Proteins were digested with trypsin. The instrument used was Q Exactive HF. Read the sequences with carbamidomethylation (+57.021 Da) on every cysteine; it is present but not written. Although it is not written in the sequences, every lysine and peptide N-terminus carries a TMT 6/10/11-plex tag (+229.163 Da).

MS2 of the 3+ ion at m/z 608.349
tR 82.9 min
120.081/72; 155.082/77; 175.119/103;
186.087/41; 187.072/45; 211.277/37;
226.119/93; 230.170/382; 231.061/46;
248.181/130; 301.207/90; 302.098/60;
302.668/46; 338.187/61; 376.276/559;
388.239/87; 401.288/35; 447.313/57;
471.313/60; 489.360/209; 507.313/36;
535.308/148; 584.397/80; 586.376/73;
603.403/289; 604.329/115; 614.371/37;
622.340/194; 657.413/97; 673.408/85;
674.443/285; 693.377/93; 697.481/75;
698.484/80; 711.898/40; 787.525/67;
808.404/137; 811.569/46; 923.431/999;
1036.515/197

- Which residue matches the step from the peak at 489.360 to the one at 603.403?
  A residue mass of 114.043, that of asparagine (N), matches the observed gap of 114.043.

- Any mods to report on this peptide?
  No, none to report.

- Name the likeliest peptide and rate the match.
  ASFSADDLLANLK [high, 99%]

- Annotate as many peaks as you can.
  120.081  imm. F
186.087  internal AN
187.072  internal AD
230.170  whole tag
231.061  internal DD
301.207  b1
302.098  internal ADD
376.276  y1
388.239  b2
489.360  y2
507.313  a3
535.308  b3
586.376  y3-NH3
603.403  y3
604.329  b4-H2O
622.340  b4
657.413  y4-NH3
674.443  y4
693.377  b5
787.525  y5
808.404  b6
923.431  b7
1036.515  b8
Probably mixed in: AGLILLPGALPEAK, charge 3, m/z 607.73; its peaks: y2 447.313, b3 471.313, b4 584.397, y4 673.408, b5 697.481